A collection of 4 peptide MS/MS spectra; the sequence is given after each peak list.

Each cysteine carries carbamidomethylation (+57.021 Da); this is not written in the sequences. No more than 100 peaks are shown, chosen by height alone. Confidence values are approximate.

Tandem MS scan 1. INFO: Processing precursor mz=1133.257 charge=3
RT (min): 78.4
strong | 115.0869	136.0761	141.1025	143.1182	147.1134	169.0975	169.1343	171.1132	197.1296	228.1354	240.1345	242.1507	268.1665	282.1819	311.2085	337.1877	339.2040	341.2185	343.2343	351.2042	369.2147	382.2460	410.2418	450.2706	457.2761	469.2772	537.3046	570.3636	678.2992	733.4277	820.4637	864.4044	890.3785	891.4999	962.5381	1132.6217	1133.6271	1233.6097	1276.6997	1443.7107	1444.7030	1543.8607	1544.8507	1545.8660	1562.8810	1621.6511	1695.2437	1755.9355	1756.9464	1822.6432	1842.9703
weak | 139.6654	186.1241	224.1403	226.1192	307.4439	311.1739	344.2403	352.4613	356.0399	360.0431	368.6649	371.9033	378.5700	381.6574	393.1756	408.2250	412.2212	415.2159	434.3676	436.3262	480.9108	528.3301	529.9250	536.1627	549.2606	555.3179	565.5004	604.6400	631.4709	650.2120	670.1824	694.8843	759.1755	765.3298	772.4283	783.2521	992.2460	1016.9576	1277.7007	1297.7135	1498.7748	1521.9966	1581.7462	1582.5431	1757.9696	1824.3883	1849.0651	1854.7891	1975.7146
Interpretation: GIAPAPALSVSPQNNHSPDPGLSNLAASYLNPVK picked at isotope +1
Confidence: 85%
Not ruled out: none in contention
Modifications: none
Order not shown by the fragments: G1-I2, P6-H16, P18-D19, P20-L22, S23-L25, P32-V33
Explained peaks: 136.08: immonium Y; 143.12: a2; 147.11: y1; 171.11: b2; 224.14: b3-H2O; 240.13: int APA; 242.15: b3; 268.17: int PGL; 282.18: int IAP; 311.17: int NPV; 311.21: a4; 337.19: int APAP; 339.20: b4; 343.23: y3; 344.24: y3 13C; 369.21: int PALS; 382.25: a5; 393.18: int AASY; 410.24: b5; 412.22: int VSPQ; 450.27: int PAPAL; 457.28: y4; 537.30: int PAPALS; 555.32: int PALSVS; 570.36: y5; 678.30: int PQNNHS; 733.43: y6; 772.43: y15 2+; 820.46: y7; 891.50: y8; 962.54: y9; 1276.70: y12; 1277.70: y12 13C; 1543.86: y15; 1755.94: y17; 1756.95: y17 13C; 1842.97: y18

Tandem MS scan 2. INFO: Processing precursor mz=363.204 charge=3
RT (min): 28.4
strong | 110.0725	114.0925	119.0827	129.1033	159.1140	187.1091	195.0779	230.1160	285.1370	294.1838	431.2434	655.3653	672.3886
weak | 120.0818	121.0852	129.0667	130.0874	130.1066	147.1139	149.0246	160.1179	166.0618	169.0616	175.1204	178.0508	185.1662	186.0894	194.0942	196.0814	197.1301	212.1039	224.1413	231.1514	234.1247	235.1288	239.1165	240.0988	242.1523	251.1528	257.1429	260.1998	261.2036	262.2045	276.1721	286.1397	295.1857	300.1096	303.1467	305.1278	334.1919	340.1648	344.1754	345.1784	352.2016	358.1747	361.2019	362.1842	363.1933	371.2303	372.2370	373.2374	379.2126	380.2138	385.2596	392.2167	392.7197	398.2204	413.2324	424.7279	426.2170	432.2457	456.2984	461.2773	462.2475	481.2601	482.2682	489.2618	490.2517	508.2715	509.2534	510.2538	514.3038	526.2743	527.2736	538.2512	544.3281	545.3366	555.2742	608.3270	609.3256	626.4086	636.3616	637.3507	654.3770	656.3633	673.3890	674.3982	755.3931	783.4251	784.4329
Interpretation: SVTQQIHFK
Confidence: 99%
Not ruled out: none in contention
Modifications: none
Order not shown by the fragments: T3-Q4
Explained peaks: 110.07: immonium H; 120.08: immonium F; 121.09: immonium F 13C; 129.10: y1-H2O; 130.09: y1-NH3; 130.11: y1-H2O 13C; 147.11: y1; 159.11: a2; 160.12: a2 13C; 187.11: b2; 212.10: int TQ-H2O; 230.12: int TQ; 242.15: int QI; 251.15: int IH; 257.14: int HF-CO; 276.17: y2-H2O; 285.14: int HF; 286.14: int HF 13C; 294.18: y2; 295.19: y2 13C; 334.19: y8 3+; 340.16: int TQQ-H2O; 358.17: int TQQ; 379.21: int QIH; 380.21: int QIH 13C; 392.22: y6-NH3 2+; 392.72: y6-NH3 2+ 13C; 398.22: int IHF; 413.23: y3-H2O; 431.24: y3; 432.25: y3 13C; 462.25: b8-H2O 2+; 544.33: y4; 545.34: y4 13C; 655.37: y5-NH3; 656.36: y5-NH3 13C; 672.39: y5; 673.39: y5 13C; 674.40: y5 13C2; 783.43: y6-NH3; 784.43: y6-NH3 13C

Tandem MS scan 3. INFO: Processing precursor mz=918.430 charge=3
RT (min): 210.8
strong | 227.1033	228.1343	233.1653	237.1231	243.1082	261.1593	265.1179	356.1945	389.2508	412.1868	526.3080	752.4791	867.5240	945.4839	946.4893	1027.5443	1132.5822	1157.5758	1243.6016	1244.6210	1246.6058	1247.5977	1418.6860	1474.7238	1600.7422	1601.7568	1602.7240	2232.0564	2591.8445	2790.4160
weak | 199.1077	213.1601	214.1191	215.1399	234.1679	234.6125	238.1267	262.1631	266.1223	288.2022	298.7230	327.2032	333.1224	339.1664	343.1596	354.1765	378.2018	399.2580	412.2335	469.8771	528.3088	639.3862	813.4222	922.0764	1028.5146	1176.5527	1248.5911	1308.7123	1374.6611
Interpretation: TYINQLSMNSPEMSECDILHTLR picked at isotope +1
Confidence: 85%
Not ruled out: none in contention
Modifications: only the fixed ones
Order not shown by the fragments: T1-Y2, N4-S10, P11-E12, S14-E15, C16-D17, L22-R23
Explained peaks: 199.11: int PE-CO; 215.14: int TL; 227.10: int PE; 228.13: int IN; 237.12: a2; 238.13: a2 13C; 243.11: int NQ; 265.12: b2; 266.12: b2 13C; 288.20: y2; 333.12: int SMN; 356.19: int INQ; 378.20: b3; 389.25: y3; 526.31: y4; 639.39: y5; 752.48: y6; 1027.54: y8; 1243.60: y10; 1374.66: y11; 1600.74: y13; 1601.76: y13 13C

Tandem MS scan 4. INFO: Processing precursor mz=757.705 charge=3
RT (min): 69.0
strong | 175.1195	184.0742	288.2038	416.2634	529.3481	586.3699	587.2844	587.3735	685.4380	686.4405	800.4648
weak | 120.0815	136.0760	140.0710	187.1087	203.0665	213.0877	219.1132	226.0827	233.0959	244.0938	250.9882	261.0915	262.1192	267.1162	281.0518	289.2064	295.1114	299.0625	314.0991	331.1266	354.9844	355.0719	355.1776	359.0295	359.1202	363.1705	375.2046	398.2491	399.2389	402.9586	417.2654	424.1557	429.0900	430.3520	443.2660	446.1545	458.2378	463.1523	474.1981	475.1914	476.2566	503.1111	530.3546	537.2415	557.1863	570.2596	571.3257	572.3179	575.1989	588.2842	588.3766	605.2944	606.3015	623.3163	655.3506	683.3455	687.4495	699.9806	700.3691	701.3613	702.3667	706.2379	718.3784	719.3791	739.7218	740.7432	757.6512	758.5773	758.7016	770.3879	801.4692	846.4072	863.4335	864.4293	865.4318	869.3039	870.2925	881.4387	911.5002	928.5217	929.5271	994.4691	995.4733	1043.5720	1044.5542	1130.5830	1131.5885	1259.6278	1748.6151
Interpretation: ETFNLLYMESDQDVGIQLR
Confidence: 99%
Not ruled out: none in contention
Modifications: none
Order not shown by the fragments: E1-L5, S10-D11
Explained peaks: 120.08: immonium F; 136.08: immonium Y; 175.12: y1; 203.07: int SD; 213.09: b2-H2O; 233.10: int ME-CO; 244.09: int DQ; 261.09: int ME; 262.12: int FN; 267.12: int YM-CO; 288.20: y2; 289.21: y2 13C; 295.11: int YM; 331.13: int SDQ; 359.12: int DQD; 375.20: int FNL; 398.25: y3-H2O; 399.24: y3-NH3; 416.26: y3; 417.27: y3 13C; 424.16: int YME; 446.15: int SDQD; 463.15: int MESD; 474.20: b4-H2O; 529.35: y4; 530.35: y4 13C; 537.24: int LYME; 586.37: y5; 587.28: b5-H2O; 587.37: y5 13C; 588.28: b5-H2O 13C; 588.38: y5 13C2; 605.29: b5; 606.30: b5 13C; 685.44: y6; 686.44: y6 13C; 687.45: y6 13C2; 700.37: b6-H2O; 718.38: b6; 719.38: b6 13C; 800.46: y7; 801.47: y7 13C; 863.43: b7-H2O; 881.44: b7; 911.50: y8-NH3; 928.52: y8; 929.53: y8 13C; 994.47: b8-H2O; 1130.58: y10; 1131.59: y10 13C; 1259.63: y11

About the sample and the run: The biological source of the sample is Homo sapiens. Enzymatic digestion was performed using trypsin. Note that fragmentation was by HCD.